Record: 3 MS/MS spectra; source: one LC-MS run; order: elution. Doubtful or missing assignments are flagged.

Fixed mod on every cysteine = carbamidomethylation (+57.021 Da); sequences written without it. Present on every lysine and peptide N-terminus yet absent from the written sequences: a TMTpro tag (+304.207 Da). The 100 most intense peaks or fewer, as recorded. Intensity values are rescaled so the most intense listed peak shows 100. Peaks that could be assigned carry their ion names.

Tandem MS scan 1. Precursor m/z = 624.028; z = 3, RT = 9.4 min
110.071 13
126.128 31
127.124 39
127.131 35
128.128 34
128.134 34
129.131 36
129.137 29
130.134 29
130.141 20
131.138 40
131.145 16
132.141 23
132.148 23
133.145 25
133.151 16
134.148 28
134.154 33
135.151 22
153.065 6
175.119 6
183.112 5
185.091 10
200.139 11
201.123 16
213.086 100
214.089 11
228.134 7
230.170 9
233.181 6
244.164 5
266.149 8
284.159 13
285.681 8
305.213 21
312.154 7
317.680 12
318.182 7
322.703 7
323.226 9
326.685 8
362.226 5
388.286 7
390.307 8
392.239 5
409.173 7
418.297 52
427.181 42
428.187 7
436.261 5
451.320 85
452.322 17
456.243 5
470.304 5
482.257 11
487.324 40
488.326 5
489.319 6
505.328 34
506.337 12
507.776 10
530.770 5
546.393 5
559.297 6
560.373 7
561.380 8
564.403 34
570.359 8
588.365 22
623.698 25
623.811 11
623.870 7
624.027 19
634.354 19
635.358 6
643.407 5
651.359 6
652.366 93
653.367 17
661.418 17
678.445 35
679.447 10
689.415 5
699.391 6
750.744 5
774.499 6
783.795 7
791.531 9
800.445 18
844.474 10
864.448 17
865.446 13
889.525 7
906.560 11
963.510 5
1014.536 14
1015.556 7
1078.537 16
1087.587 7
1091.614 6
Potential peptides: no reliable match

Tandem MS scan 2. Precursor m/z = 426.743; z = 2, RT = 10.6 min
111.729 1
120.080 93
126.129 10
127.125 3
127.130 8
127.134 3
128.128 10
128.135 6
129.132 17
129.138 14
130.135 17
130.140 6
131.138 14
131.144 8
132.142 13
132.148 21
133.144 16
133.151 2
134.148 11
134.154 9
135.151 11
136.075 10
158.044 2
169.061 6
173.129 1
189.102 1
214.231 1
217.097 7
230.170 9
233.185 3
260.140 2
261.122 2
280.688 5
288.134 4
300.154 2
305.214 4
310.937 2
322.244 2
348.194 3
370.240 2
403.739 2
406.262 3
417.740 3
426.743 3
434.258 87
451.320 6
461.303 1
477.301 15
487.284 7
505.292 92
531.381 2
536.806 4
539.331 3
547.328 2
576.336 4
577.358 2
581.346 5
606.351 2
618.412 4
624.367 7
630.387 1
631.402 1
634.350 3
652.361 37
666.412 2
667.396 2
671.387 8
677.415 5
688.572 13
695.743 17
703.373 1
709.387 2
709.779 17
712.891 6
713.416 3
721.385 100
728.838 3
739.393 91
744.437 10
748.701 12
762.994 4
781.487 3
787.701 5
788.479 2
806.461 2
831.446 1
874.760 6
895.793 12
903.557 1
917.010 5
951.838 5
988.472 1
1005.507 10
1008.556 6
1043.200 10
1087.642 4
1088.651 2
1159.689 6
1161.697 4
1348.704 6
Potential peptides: no reliable match

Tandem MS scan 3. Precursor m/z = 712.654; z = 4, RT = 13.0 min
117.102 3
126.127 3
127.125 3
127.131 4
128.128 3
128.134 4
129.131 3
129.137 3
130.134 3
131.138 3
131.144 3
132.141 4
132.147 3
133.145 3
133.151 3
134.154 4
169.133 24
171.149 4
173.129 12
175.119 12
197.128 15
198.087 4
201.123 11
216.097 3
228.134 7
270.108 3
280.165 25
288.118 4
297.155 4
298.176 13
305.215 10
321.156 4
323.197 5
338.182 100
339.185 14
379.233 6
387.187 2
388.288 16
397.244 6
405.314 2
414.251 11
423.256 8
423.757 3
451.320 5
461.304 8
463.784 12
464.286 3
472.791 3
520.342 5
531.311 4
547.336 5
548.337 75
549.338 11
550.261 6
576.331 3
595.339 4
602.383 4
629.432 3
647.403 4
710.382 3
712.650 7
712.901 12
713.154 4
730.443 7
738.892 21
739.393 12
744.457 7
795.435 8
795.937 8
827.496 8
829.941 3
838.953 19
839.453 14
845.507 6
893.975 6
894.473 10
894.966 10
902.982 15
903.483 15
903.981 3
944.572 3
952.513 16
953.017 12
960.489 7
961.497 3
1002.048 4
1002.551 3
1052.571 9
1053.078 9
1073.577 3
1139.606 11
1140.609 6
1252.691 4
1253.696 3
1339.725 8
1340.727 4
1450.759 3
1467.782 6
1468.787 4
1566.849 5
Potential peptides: no peptide assigned

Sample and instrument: Organism of origin: Homo sapiens. Recorded for this sample: run type: fraction series; material: spinal cord tissue; extract: high-pH reversed-phase peptide fraction; fraction: 06. Digestion: trypsin. Data were collected with HCD fragmentation on Orbitrap Astral.